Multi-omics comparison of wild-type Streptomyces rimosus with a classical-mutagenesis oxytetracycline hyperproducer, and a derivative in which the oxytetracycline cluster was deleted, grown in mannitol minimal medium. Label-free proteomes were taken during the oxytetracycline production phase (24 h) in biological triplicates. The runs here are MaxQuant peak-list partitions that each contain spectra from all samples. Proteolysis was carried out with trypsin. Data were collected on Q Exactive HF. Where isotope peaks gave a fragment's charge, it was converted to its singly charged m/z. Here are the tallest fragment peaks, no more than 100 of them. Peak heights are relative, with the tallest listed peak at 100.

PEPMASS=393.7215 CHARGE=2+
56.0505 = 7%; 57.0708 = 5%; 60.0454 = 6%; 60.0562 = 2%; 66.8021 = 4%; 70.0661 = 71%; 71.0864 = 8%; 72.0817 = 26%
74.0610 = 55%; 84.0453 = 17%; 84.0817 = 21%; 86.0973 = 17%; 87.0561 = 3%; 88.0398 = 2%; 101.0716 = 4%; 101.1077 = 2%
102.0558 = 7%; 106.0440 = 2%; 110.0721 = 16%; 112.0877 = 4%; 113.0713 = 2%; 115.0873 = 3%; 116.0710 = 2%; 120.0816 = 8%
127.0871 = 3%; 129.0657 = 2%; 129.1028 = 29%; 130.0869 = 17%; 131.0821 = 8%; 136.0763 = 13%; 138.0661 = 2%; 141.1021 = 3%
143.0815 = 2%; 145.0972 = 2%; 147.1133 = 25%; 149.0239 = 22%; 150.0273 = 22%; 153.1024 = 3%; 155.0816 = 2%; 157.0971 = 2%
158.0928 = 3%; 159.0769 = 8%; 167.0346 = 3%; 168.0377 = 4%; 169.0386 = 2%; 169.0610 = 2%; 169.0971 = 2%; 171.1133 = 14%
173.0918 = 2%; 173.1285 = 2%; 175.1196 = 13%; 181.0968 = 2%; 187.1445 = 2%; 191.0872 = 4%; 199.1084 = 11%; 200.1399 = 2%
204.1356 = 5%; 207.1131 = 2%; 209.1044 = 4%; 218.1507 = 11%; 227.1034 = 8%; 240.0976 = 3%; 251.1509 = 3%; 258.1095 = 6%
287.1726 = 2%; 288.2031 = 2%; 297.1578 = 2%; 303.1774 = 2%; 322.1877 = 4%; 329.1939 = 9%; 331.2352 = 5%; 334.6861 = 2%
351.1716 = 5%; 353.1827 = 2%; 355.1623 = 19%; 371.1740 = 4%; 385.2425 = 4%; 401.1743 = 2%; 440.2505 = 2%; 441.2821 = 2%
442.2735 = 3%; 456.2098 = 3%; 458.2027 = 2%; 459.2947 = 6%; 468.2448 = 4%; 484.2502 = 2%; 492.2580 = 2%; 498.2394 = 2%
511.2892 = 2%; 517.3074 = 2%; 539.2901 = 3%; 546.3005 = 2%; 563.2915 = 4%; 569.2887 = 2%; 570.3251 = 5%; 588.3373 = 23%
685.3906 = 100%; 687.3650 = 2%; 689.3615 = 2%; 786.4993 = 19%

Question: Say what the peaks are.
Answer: Imm-P at 70.0661; a1 at 74.0610; Imm-E-H2O at 84.0453; Imm-K-NH3 at 84.0817; Imm-L/I at 86.0973; Imm-Q at 101.0716; Imm-K at 101.1077; Imm-E at 102.0558; y1-H2O at 129.1028; y1-NH3 at 130.0869; y1 at 147.1133; a2 at 171.1133; b2-H2O at 181.0968; b2 at 199.1084; y2-H2O at 200.1399; y2 at 218.1507; internal PE at 227.1034; internal EQ-H2O at 240.0976; internal EQ at 258.1095; y3 at 331.2352; y6-NH3^2 at 334.6861; internal PEQ at 355.1623; y4-H2O at 441.2821; b4 at 456.2098; y4 at 459.2947; internal PEQI at 468.2448; y5-H2O at 570.3251; y5 at 588.3373; y6 at 685.3906

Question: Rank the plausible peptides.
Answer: TPEQIAK - 0.99

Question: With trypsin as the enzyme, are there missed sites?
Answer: No missed cleavages.

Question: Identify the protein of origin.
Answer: Methionine aminopeptidase (map-1, A0ABY3Z3L7), residues 6 to 12.